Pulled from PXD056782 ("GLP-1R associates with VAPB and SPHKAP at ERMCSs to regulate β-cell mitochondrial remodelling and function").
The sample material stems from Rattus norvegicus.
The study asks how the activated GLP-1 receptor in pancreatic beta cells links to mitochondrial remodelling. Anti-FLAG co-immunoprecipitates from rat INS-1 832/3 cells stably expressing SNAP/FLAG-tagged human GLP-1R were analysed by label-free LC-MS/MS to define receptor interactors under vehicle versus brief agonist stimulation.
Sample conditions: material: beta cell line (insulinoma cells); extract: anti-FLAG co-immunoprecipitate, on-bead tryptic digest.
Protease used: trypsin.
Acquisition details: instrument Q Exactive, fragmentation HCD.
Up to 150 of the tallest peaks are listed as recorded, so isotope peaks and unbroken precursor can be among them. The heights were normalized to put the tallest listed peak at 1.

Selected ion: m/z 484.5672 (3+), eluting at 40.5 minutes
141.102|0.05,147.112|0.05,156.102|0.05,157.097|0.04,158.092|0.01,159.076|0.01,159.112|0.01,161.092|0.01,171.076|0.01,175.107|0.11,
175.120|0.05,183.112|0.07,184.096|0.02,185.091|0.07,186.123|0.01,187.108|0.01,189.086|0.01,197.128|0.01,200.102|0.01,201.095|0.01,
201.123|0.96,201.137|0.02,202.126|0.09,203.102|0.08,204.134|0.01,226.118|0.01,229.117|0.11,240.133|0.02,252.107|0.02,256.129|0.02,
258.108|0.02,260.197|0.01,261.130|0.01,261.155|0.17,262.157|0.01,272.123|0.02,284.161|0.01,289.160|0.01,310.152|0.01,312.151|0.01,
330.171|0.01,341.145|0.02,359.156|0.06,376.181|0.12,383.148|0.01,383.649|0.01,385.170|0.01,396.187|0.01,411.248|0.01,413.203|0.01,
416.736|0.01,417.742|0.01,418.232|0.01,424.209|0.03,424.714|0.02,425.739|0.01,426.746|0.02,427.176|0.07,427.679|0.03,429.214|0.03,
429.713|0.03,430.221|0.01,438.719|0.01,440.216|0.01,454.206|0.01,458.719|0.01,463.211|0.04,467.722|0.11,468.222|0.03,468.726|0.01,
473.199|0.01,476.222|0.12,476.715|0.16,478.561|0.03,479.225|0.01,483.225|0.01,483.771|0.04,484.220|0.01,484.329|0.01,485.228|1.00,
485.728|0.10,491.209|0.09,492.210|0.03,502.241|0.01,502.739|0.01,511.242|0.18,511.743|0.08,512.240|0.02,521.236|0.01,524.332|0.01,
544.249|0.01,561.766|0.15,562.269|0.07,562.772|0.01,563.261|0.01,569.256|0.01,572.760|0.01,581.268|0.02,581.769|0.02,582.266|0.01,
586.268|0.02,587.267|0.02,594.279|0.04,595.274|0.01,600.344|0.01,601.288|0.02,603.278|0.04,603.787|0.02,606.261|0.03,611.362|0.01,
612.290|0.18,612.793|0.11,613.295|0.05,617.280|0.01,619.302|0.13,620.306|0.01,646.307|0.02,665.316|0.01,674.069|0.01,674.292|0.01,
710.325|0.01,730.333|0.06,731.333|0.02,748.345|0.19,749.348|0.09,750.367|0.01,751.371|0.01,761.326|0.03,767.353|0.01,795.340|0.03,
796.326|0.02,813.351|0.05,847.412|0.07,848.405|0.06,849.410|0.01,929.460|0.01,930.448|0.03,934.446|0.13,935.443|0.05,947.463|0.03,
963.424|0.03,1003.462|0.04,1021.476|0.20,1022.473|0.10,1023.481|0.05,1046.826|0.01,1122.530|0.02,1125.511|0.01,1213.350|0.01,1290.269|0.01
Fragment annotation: 147.112 -> y1 +K | 204.134 -> y2 +G | 261.155 -> y3 +G | 376.181 -> y4 +N(deam) | 491.209 -> y5 +D | 619.302 -> y6 +K | 310.152 -> y6^2+ | 748.345 -> y7 +E | 847.412 -> y8 +V | 424.209 -> y8^2+ | 934.446 -> y9 +S | 467.722 -> y9^2+ | 1021.476 -> y10 +S | 511.242 -> y10^2+ | 1122.530 -> y11 +T | 561.766 -> y11^2+ | 612.290 -> y12^2+ +T | 229.117 -> b2 +DL | 186.123 -> y2-18 | 187.108 -> y2-17 | 359.156 -> y4-17 | 473.199 -> y5-18 | 601.288 -> y6-18 | 730.333 -> y7-18 | 458.719 -> y9-18^2+ | 1003.462 -> y10-18 | 502.241 -> y10-18^2+ | 603.278 -> y12-18^2+ | 312.151 -> b3-18 | 413.203 -> b4-18 | 587.267 -> b6-18 | 201.123 -> a2 | 478.561 -> precursor-18^3+ | 161.092 -> internal TS-28 | 171.076 -> internal TS-18 | 175.107 -> internal TT-28 | 185.091 -> internal TT-18 | 189.086 -> internal TS | 203.102 -> internal TT | 202.126 -> a2 isotope | 262.157 -> y3 isotope | 424.714 -> y8^2+ isotope | 468.222 -> y9^2+ isotope | 468.726 -> y9^2+ 2nd isotope | 492.210 -> y5 isotope | 502.739 -> y10-18^2+ isotope | 511.743 -> y10^2+ isotope | 512.240 -> y10^2+ 2nd isotope | 562.269 -> y11^2+ isotope | 562.772 -> y11^2+ 2nd isotope | 612.793 -> y12^2+ isotope | 613.295 -> y12^2+ 2nd isotope | 620.306 -> y6 isotope | 731.333 -> y7-18 isotope | 749.348 -> y7 isotope | 935.443 -> y9 isotope | 1022.473 -> y10 isotope | 1023.481 -> y10 2nd isotope
Best candidate: DLTTSSVEKDN(deam)GGK - firm
Modifications: deamidation on N11
Chemical formula: C58H98N16O27
Share of listed intensity explained: 59%
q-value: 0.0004
Protein: Microtubule-associated protein 1B (Map1b, P15205)
Protein positions: 1843-1856
Organism: Rattus norvegicus
Neutral mass: 1450.680 Da